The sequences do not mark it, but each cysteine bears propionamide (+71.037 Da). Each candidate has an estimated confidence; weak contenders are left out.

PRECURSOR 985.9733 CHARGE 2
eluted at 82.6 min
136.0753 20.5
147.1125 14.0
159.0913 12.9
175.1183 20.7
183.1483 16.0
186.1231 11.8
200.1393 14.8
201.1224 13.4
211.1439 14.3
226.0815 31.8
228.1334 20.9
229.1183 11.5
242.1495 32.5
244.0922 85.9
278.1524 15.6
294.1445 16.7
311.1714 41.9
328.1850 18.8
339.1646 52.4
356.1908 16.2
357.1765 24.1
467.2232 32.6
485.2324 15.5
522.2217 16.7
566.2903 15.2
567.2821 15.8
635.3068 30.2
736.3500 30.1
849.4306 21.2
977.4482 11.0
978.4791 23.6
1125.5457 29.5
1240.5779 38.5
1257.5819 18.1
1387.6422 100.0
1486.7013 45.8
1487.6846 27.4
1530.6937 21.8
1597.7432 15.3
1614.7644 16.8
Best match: ENIQVFDFELTLEDMK
Chance of being right: 99%
Mods: none
Precursor error: -1.1 ppm
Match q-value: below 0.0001
From protein: NADP-dependent oxidoreductase domain-containing protein (LOC527068, M0QW04)
Protein positions: 279-294
Identified fragments: 147.1125: y1; 200.1393: internal NI-CO; 226.0815: b2-H2O; 228.1334: internal NI; 242.1495: internal IQ; 244.0922: b2; 278.1524: y2; 339.1646: b3-H2O; 356.1908: internal NIQ; 357.1765: b3; 467.2232: b4-H2O; 485.2324: b4; 522.2217: y4; 566.2903: b5-H2O; 635.3068: y5; 736.3500: y6; 849.4306: y7; 978.4791: y8; 1125.5457: y9; 1240.5779: y10; 1387.6422: y11; 1486.7013: y12; 1597.7432: y13-NH3; 1614.7644: y13

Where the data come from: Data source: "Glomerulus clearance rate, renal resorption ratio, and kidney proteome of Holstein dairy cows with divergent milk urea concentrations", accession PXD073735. Taxon: Bos taurus. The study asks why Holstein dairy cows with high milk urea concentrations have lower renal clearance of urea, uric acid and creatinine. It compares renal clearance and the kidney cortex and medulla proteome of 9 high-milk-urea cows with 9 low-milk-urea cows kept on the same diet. Sample details: strain: German Holstein; material: kidney cortex and medulla; medium: total mixed ration, 15% crude protein. Peptides were generated by digestion with trypsin. MS instrument: Q Exactive HF.